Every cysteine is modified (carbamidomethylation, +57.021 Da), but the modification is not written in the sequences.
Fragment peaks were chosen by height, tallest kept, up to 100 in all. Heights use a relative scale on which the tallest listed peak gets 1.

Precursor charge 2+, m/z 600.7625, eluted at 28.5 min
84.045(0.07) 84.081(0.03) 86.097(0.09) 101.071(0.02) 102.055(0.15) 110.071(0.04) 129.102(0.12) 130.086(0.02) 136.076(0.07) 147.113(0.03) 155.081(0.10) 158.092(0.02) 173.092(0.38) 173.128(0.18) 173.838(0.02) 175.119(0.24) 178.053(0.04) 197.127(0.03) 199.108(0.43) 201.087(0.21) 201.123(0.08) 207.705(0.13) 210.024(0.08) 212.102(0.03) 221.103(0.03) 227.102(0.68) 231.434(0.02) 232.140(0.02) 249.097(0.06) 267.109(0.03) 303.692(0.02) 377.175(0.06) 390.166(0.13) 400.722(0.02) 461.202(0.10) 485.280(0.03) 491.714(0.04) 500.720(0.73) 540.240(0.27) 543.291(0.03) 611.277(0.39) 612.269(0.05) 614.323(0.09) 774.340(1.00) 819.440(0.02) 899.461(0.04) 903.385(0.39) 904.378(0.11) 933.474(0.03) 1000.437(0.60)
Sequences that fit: {"AEPEYAYSDR": "near certain"}
Formula: C52H73N13O20
Calculated monoisotopic mass: 1199.5095 Da
Protein match: DNA gyrase subunit B (gyrB, A0A9R0U4A8)
Residues: 556-565
Species: Amycolatopsis mediterranei
Measured neutral mass: 1199.510 Da
Matched peaks:
mz,ion
774.340,y6+
500.720,y8++
227.102,internal EP
1000.437,y8+
199.108,internal EP-CO
903.385,y7+
611.277,y5+
173.092,a2+
540.240,y4+
175.119,y1+
201.087,b2+
102.055,E immonium
390.166,internal PEY
461.202,internal PEYA
84.045,E-H2O immonium
136.076,Y immonium
377.175,y3+
491.714,y8-H2O++
158.092,y1-NH3+

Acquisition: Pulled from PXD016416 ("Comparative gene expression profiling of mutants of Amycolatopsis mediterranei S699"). Source organism: Amycolatopsis mediterranei S699. Sample conditions: material: cells. Enzyme: trypsin. Measurements were performed with Q Exactive as the instrument.